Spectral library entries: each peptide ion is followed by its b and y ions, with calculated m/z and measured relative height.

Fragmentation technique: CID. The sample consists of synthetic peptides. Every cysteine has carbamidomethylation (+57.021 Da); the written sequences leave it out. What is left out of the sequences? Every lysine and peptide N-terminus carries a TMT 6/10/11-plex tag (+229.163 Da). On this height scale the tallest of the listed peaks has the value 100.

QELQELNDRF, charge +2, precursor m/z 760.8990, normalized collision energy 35
Masse 322.187, Int. 11 "y2"
Masse 358.229, Int. 4 "b1"
Masse 437.214, Int. 1 "y3"
Masse 487.271, Int. 9 "b2"
Masse 517.767, Int. 3 "y8^2"
Masse 551.257, Int. 2 "y4"
Masse 600.355, Int. 6 "b3"
Masse 664.341, Int. 15 "y5"
Masse 678.359, Int. 30 "b9^2"
Masse 728.414, Int. 100 "b4"
Masse 793.384, Int. 2 "y6"
Masse 857.457, Int. 13 "b5"
Masse 921.442, Int. 3 "y7"
Masse 970.541, Int. 6 "b6"
Masse 1034.526, Int. 8 "y8"
Masse 1084.584, Int. 3 "b7"
Masse 1163.569, Int. 6 "y9"
Masse 1199.611, Int. 18 "b8"

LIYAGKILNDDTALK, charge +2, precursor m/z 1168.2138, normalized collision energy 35
Masse 343.254, Int. 5 "b1"
Masse 376.276, Int. 21 "y1"
Masse 456.338, Int. 12 "b2"
Masse 489.360, Int. 9 "y2"
Masse 560.397, Int. 9 "y3"
Masse 609.405, Int. 2 "b7^2"
Masse 619.402, Int. 16 "b3"
Masse 661.445, Int. 62 "y4"
Masse 665.947, Int. 2 "b8^2"
Masse 690.439, Int. 20 "b4"
Masse 747.460, Int. 5 "b5"
Masse 776.472, Int. 52 "y5"
Masse 780.482, Int. 13 "b10^2"
Masse 794.987, Int. 4 "y10^2"
Masse 823.498, Int. 11 "y11^2"
Masse 837.995, Int. 18 "b11^2"
Masse 859.017, Int. 3 "y12^2"
Masse 888.519, Int. 6 "b12^2"
Masse 891.498, Int. 17 "y6"
Masse 924.038, Int. 18 "b13^2"
Masse 940.548, Int. 19 "y13^2"
Masse 980.580, Int. 20 "b14^2"
Masse 997.090, Int. 65 "y14^2"
Masse 1005.541, Int. 22 "y7"
Masse 1104.718, Int. 100 "b6"
Masse 1118.625, Int. 45 "y8"
Masse 1217.802, Int. 28 "b7"
Masse 1231.710, Int. 20 "y9"
Masse 1330.886, Int. 26 "b8"
Masse 1444.929, Int. 14 "b9"
Masse 1559.956, Int. 54 "b10"
Masse 1588.967, Int. 4 "y10"
Masse 1645.989, Int. 22 "y11"
Masse 1674.983, Int. 61 "b11"
Masse 1717.026, Int. 9 "y12"
Masse 1776.031, Int. 6 "b12"
Masse 1847.068, Int. 9 "b13"
Masse 1880.089, Int. 10 "y13"
Masse 1960.152, Int. 17 "b14"
Masse 1993.173, Int. 8 "y14"

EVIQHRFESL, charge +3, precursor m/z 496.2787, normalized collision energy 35
Masse 219.134, Int. 12 "y2"
Masse 359.213, Int. 8 "b1"
Masse 394.706, Int. 9 "y6^2"
Masse 418.745, Int. 8 "b5^2"
Masse 458.281, Int. 100 "b2"
Masse 496.796, Int. 2 "b6^2"
Masse 564.812, Int. 2 "y9^2"
Masse 570.330, Int. 18 "b7^2"
Masse 571.365, Int. 46 "b3"
Masse 634.851, Int. 56 "b8^2"
Masse 651.346, Int. 19 "y5"
Masse 678.367, Int. 49 "b9^2"
Masse 699.424, Int. 23 "b4"
Masse 788.405, Int. 35 "y6"
Masse 836.483, Int. 1 "b5"
Masse 916.464, Int. 7 "y7"

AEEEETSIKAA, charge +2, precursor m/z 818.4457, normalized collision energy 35
Masse 301.207, Int. 6 "b1"
Masse 430.250, Int. 13 "b2"
Masse 518.350, Int. 19 "y3"
Masse 559.292, Int. 16 "b3"
Masse 631.434, Int. 8 "y4"
Masse 688.335, Int. 21 "b4"
Masse 718.466, Int. 13 "y5"
Masse 738.403, Int. 100 "b9^2"
Masse 773.922, Int. 56 "b10^2"
Masse 918.425, Int. 9 "b6"
Masse 948.556, Int. 15 "y7"
Masse 1005.457, Int. 11 "b7"
Masse 1077.599, Int. 17 "y8"
Masse 1118.542, Int. 9 "b8"
Masse 1206.641, Int. 14 "y9"
Masse 1335.684, Int. 11 "y10"

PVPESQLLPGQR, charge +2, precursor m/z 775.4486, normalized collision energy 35
Masse 327.223, Int. 1 "b1"
Masse 426.291, Int. 38 "b2"
Masse 457.252, Int. 25 "y4"
Masse 570.336, Int. 5 "y5"
Masse 652.387, Int. 15 "b4"
Masse 683.420, Int. 3 "y6"
Masse 739.419, Int. 2 "b5"
Masse 811.478, Int. 2 "y7"
Masse 867.477, Int. 9 "b6"
Masse 898.510, Int. 23 "y8"
Masse 980.561, Int. 20 "b7"
Masse 1027.553, Int. 2 "y9"
Masse 1093.646, Int. 43 "b8"
Masse 1124.606, Int. 100 "y10"
Masse 1223.674, Int. 5 "y11"
Masse 1247.720, Int. 1 "b10"
Masse 1375.778, Int. 6 "b11"

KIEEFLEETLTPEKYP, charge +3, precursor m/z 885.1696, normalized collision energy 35
Masse 415.281, Int. 1 "b3^2"
Masse 431.747, Int. 6 "y5^2"
Masse 479.802, Int. 4 "b4^2"
Masse 482.271, Int. 3 "y6^2"
Masse 538.813, Int. 3 "y7^2"
Masse 553.337, Int. 9 "b5^2"
Masse 587.428, Int. 4 "b1"
Masse 609.879, Int. 16 "b6^2"
Masse 636.392, Int. 5 "y3"
Masse 653.858, Int. 1 "y9^2"
Masse 674.400, Int. 27 "b7^2"
Masse 700.512, Int. 3 "b2"
Masse 718.380, Int. 1 "y10^2"
Masse 738.921, Int. 28 "b8^2"
Masse 765.434, Int. 5 "y4"
Masse 789.445, Int. 87 "b9^2"
Masse 829.555, Int. 6 "b3"
Masse 845.987, Int. 30 "b10^2"
Masse 848.456, Int. 20 "y12^2"
Masse 862.487, Int. 100 "y5"
Masse 896.511, Int. 35 "b11^2"
Masse 958.597, Int. 3 "b4"
Masse 963.535, Int. 43 "y6"
Masse 1009.559, Int. 4 "b13^2"
Masse 1076.619, Int. 9 "y7"
Masse 1105.666, Int. 3 "b5"
Masse 1177.667, Int. 6 "y8"
Masse 1188.188, Int. 4 "b14^2"
Masse 1218.750, Int. 3 "b6"
Masse 1269.719, Int. 3 "b15^2"
Masse 1306.709, Int. 3 "y9"
Masse 1347.792, Int. 3 "b7"
Masse 1476.835, Int. 3 "b8"
Masse 1792.014, Int. 1 "b11"

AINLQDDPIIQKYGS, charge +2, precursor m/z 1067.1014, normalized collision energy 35
Masse 301.207, Int. 2 "b1"
Masse 414.291, Int. 7 "b2"
Masse 528.334, Int. 11 "b3"
Masse 567.840, Int. 1 "y8^2"
Masse 641.418, Int. 10 "b4"
Masse 683.393, Int. 10 "y4"
Masse 746.896, Int. 5 "y11^2"
Masse 769.477, Int. 12 "b5"
Masse 803.438, Int. 2 "y12^2"
Masse 811.451, Int. 14 "y5"
Masse 860.459, Int. 2 "y13^2"
Masse 884.504, Int. 44 "b6"
Masse 904.538, Int. 25 "b12^2"
Masse 917.001, Int. 13 "y14^2"
Masse 924.535, Int. 14 "y6"
Masse 986.069, Int. 30 "b13^2"
Masse 999.531, Int. 92 "b7"
Masse 1014.580, Int. 24 "b14^2"
Masse 1037.619, Int. 6 "y7"
Masse 1096.584, Int. 1 "b8"
Masse 1134.672, Int. 100 "y8"
Masse 1209.668, Int. 9 "b9"
Masse 1249.699, Int. 37 "y9"
Masse 1322.752, Int. 14 "b10"
Masse 1364.726, Int. 11 "y10"
Masse 1450.810, Int. 7 "b11"
Masse 1492.785, Int. 10 "y11"
Masse 1605.869, Int. 5 "y12"
Masse 1719.911, Int. 11 "y13"
Masse 1832.996, Int. 3 "y14"

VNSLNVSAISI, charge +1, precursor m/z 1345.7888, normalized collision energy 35
Masse 443.282, Int. 2 "b2"
Masse 530.314, Int. 4 "b3"
Masse 643.398, Int. 8 "b4"
Masse 757.441, Int. 26 "b5"
Masse 856.509, Int. 40 "b6"
Masse 943.541, Int. 25 "b7"
Masse 1014.578, Int. 49 "b8"
Masse 1127.662, Int. 100 "b9"
Masse 1214.694, Int. 30 "b10"

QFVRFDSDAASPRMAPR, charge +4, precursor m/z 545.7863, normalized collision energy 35
Masse 175.119, Int. 6 "y1"
Masse 237.628, Int. 3 "y4^2"
Masse 272.172, Int. 10 "y2"
Masse 343.209, Int. 3 "y3"
Masse 358.229, Int. 5 "b1"
Masse 364.205, Int. 4 "y6^2"
Masse 380.737, Int. 7 "b4^2"
Masse 386.861, Int. 1 "y11^3"
Masse 407.721, Int. 3 "y7^2"
Masse 425.203, Int. 2 "y12^3"
Masse 443.240, Int. 3 "y8^2"
Masse 454.271, Int. 2 "b5^2"
Masse 474.249, Int. 10 "y4"
Masse 478.758, Int. 57 "y9^2"
Masse 505.297, Int. 13 "b2"
Masse 511.785, Int. 48 "b6^2"
Masse 526.260, Int. 11 "y14^3"
Masse 536.272, Int. 11 "y10^2"
Masse 555.301, Int. 5 "b7^2"
Masse 559.283, Int. 3 "y15^3"
Masse 569.632, Int. 12 "b13^3"
Masse 579.788, Int. 43 "y11^2"
Masse 604.366, Int. 16 "b3"
Masse 608.305, Int. 11 "y16^3"
Masse 612.814, Int. 100 "b8^2"
Masse 630.350, Int. 5 "y5"
Masse 636.991, Int. 44 "b15^3"
Masse 637.301, Int. 29 "y12^2"
Masse 648.333, Int. 23 "b9^2"
Masse 669.342, Int. 14 "b16^3"
Masse 683.851, Int. 18 "b10^2"
Masse 710.836, Int. 23 "y13^2"
Masse 727.403, Int. 11 "y6"
Masse 760.467, Int. 2 "b4"
Masse 775.894, Int. 2 "b12^2"
Masse 814.435, Int. 1 "y7"
Masse 911.954, Int. 1 "y16^2"

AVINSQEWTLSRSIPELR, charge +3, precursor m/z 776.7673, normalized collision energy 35
Masse 288.203, Int. 21 "y2"
Masse 301.207, Int. 5 "b1"
Masse 357.711, Int. 1 "y6^2"
Masse 400.276, Int. 6 "b2"
Masse 417.246, Int. 1 "y3"
Masse 513.360, Int. 6 "b3"
Masse 514.298, Int. 7 "y4"
Masse 627.382, Int. 6 "y5"
Masse 679.383, Int. 20 "y11^2"
Masse 714.414, Int. 7 "y6"
Masse 743.904, Int. 2 "y12^2"
Masse 807.944, Int. 6 "b12^2"
Masse 842.493, Int. 6 "b6"
Masse 851.460, Int. 13 "b13^2"
Masse 870.516, Int. 1 "y7"
Masse 908.471, Int. 30 "y15^2"
Masse 956.528, Int. 4 "b15^2"
Masse 957.548, Int. 11 "y8"
Masse 965.013, Int. 9 "y16^2"
Masse 971.536, Int. 11 "b7"
Masse 1014.547, Int. 11 "y17^2"
Masse 1021.049, Int. 100 "b16^2"
Masse 1070.632, Int. 3 "y9"
Masse 1077.591, Int. 8 "b17^2"
Masse 1157.615, Int. 2 "b8"
Masse 1371.747, Int. 2 "b10"